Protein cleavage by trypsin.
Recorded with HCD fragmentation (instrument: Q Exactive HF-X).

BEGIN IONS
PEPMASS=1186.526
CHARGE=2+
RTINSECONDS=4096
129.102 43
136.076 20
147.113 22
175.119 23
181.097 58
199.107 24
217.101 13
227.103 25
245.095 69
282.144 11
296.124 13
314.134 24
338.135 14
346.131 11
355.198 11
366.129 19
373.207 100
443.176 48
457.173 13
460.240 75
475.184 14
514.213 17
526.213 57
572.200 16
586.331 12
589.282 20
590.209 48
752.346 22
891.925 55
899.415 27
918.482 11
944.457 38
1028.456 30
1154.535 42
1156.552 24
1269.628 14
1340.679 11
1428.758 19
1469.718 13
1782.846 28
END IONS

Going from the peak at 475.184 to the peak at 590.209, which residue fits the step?
The separation is 115.025, consistent with aspartate (D) at residue mass 115.027.

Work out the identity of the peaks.
- 147.113: y1 +K
- 373.207: y3 +PE
- 460.240: y4 +S
- 589.282: y5 +E
- 752.346: y6 +Y
- 899.415: y7 +F
- 1028.456: y8 +E
- 1156.552: y9 +K
- 1269.628: y10 +L
- 1340.679: y11 +A
- 1469.718: y12 +E
- 1782.846: y15 +PTD
- 891.925: y15^2+
- 245.095: b2 +M[Oxidation]P
- 475.184: b4 +TE
- 590.209: b5 +D
- 129.102: y1-18
- 355.198: y3-18
- 181.097: b2-64
- 282.144: b3-64
- 457.173: b4-18
- 526.213: b5-64
- 572.200: b5-18
- 217.101: a2
- 1154.535: precursor-64^2+
- 199.107: internal PT
- 227.103: internal PE
- 296.124: internal DPT-18
- 314.134: internal DPT
- 443.176: internal PTED
- 514.213: internal PTDEA
- 136.076: immonium Y

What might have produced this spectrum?
M[Oxidation]PTEDPTDEALKEFYESPEK
ID confidence: firm, 99%

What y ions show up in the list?
y1, y3, y4, y5, y6, y7, y8, y9, y10, y11, y12 and y15.